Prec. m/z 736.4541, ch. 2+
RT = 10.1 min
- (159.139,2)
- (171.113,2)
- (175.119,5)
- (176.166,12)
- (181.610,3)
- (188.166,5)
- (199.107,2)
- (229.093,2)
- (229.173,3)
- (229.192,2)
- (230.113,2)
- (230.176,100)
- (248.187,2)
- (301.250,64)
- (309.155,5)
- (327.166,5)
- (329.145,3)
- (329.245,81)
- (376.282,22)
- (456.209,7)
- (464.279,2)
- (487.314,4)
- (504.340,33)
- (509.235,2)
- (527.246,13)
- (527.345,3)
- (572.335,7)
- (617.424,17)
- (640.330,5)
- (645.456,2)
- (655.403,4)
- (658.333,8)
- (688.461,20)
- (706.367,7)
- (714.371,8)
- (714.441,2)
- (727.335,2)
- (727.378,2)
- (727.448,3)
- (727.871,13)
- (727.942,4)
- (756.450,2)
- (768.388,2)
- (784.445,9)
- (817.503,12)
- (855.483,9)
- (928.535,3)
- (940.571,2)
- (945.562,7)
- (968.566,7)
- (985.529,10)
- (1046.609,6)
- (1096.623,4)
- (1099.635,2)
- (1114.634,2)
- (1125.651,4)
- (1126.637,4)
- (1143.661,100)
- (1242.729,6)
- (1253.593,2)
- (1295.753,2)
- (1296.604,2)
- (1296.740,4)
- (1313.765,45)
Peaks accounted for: int PT-CO at 171.113, int PT at 199.107, int TQ at 230.113, a1 at 301.250, int PTQ-H2O at 309.155, int PTQ at 327.166, int QEA at 329.145, b1 at 329.245, y1 at 376.282, int PTQE at 456.209, y6-H2O²⁺ at 464.279, y2-NH3 at 487.314, y2 at 504.340, int PTQEA at 527.246, b3 at 527.345, y8²⁺ at 572.335, y3 at 617.424, int PTQEAI at 640.330, b4 at 655.403, y4 at 688.461, prec-H2O²⁺ at 727.448, prec-NH3²⁺ at 727.942, a5 at 756.450, b5 at 784.445, y5 at 817.503, b6 at 855.483, y6-NH3 at 928.535, a7 at 940.571, y6 at 945.562, b7 at 968.566, y7 at 1046.609, b8 at 1096.623, y8-H2O at 1125.651, y8-NH3 at 1126.637, y8 at 1143.661
Hits:
#1 [TMT6plex]-VPTQEAIQK[TMT6plex], probability 0.99
Elemental formula: C60[13C]8H116N14[15N]2O19
Precursor error: +8.5 ppm
Intensity explained: 65%
Cleavages seen: 8 of 8
From protein: Isocitrate lyase (aceA, P0A9G6)
Organism: Escherichia coli
Precursor neutral mass: 1470.894 Da
Order taken from the database: none

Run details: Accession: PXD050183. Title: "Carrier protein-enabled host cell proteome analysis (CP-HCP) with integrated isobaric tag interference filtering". Sampled organism(s): Escherichia coli. Sample conditions: strain: DH5-alpha; material: cell lysate digest; medium: LB broth. The peptides come from proteins digested with trypsin. MS instrument: Orbitrap Fusion | fragmentation: HCD.